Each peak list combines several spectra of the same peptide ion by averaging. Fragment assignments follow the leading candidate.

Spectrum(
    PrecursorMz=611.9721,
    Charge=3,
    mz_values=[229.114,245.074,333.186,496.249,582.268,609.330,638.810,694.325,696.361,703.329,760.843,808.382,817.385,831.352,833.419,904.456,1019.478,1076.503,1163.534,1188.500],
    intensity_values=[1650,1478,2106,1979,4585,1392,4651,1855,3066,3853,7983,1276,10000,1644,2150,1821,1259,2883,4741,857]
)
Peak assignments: 333.186 = y2 | 496.249 = y3 | 609.330 = y4 | 696.361 = y5 | 833.419 = y6 | 904.456 = y7 | 1019.478 = y8 | 1076.503 = y9 | 1163.534 = y10 | 582.268 = y10^2+ | 638.810 = y11^2+ | 703.329 = y12^2+ | 760.843 = y13^2+ | 817.385 = y14^2+ | 694.325 = y12-H2O^2+ | 808.382 = y14-H2O^2+ | 229.114 = internal LD | 245.074 = internal DE
Leading candidate: SILDELSGDAHSLYWK
Reliability: 99%
Residues the ladder does not order: S1-I2, W15-K16

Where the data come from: organism=Zea mays. The spectra were recorded with CID fragmentation.